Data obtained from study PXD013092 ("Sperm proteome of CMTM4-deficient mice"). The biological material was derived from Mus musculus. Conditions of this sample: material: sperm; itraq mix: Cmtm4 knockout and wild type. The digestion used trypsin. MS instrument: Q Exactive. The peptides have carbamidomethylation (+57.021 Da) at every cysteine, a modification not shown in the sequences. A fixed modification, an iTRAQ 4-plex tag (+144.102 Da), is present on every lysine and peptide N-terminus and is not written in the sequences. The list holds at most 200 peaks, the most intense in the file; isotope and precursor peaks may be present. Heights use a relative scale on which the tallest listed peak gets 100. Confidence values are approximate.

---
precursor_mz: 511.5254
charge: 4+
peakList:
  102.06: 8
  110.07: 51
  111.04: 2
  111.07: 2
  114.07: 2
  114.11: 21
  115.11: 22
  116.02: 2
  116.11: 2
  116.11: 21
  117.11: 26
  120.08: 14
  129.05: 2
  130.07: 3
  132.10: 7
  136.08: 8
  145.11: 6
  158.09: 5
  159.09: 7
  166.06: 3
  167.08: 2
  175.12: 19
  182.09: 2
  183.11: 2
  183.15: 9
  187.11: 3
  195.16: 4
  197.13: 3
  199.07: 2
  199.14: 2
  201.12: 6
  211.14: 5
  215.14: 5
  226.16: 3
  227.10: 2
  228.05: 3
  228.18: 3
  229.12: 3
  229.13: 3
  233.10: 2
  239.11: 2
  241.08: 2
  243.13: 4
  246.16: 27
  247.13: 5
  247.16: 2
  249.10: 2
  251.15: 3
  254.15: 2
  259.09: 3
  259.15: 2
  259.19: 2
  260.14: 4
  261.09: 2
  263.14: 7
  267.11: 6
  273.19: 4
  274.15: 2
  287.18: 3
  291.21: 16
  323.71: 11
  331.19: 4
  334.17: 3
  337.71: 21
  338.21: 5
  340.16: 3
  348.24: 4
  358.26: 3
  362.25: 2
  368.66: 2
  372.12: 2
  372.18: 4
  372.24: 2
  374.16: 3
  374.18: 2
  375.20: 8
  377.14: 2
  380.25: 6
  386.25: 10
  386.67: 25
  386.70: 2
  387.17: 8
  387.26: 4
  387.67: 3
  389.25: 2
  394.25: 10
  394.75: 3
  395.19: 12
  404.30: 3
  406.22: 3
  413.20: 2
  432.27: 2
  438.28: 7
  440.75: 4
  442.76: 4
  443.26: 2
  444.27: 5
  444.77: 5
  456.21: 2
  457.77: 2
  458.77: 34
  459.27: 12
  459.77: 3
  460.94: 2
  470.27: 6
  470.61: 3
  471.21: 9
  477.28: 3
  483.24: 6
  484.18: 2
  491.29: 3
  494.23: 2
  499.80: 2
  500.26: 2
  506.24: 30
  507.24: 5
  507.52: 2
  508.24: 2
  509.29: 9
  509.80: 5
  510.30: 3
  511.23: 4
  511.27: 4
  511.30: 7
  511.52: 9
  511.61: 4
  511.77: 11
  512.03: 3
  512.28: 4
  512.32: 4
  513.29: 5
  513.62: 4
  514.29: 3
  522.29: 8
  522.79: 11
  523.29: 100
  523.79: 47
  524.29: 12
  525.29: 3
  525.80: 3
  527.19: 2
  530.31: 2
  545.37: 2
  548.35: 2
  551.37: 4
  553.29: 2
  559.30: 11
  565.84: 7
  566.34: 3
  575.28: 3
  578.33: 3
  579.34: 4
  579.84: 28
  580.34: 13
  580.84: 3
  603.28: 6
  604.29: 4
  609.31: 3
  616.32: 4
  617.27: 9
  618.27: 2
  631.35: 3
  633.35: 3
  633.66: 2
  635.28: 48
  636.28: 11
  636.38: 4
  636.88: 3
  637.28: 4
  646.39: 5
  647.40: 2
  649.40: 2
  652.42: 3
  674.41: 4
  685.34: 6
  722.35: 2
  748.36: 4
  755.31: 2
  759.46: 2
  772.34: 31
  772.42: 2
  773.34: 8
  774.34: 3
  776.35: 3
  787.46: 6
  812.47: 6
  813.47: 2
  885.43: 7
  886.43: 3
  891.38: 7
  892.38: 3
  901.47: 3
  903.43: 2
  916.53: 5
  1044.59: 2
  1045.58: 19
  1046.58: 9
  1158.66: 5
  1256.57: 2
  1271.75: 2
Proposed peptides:
1. KQELEEILHEMEAR	99%
PTMs: only the fixed ones | Calculated monoisotopic mass: 2042.0710 Da | Error: +0.7 ppm | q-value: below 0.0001 | Protein match: Myosin-11 (Myh11, O08638) | Species: Mus musculus | Precursor neutral mass: 2042.072 Da | Order not shown by the fragments: K1-Q2
Assignments: imm(E) (102.06); imm(H) (110.07); imm(H) isotope (111.07); tag reporter (114.11); tag reporter (115.11); tag reporter (116.11); tag reporter (116.11); tag reporter (117.11); whole tag (145.11); y1-NH3 (158.09); y1 (175.12); internal EL-CO (215.14); y2-NH3 (229.13); internal EM-CO (233.10); internal HE-CO (239.11); internal EE-H2O (241.08); internal EL (243.13); y2 (246.16); y2 isotope (247.16); internal HE-H2O (249.10); internal LH (251.15); internal EE (259.09); internal EM (261.09); internal HE (267.11); b2 2+ (273.19); b3 2+ (337.71); b3 2+ isotope (338.21); internal ELE (372.18); y3 (375.20); y6 2+ (386.67); y6 2+ isotope (387.17); y6 2+ 2nd isotope (387.67); b4 2+ (394.25); b4 2+ isotope (394.75); b5 2+ (458.77); b5 2+ isotope (459.27); b5 2+ 2nd isotope (459.77); b9 3+ (470.27); b9 3+ isotope (470.61); y4 (506.24); y4 isotope (507.24); y4 2nd isotope (508.24); internal LHEM (511.23); prec 4+ (511.52); prec 4+ isotope (511.77); prec 4+ 2nd isotope (512.03); prec 4+ 3rd isotope (512.28); b10 3+ (513.29); b10 3+ isotope (513.62); b6 2+ (523.29); b6 2+ isotope (523.79); b6 2+ 2nd isotope (524.29); internal HEME (527.19); b2 (545.37); b7 2+ (579.84); b7 2+ isotope (580.34); b7 2+ 2nd isotope (580.84); y5-H2O (617.27); y5 (635.28); y5 isotope (636.28); b8 2+ (636.38); b8 2+ isotope (636.88); y5 2nd isotope (637.28); b3 (674.41); y11 2+ (685.34); y6-NH3 (755.31); y6 (772.34); y7 (885.43); y7 isotope (886.43); b5 (916.53); b6 (1045.58); b6 isotope (1046.58); b7 (1158.66); b8 (1271.75)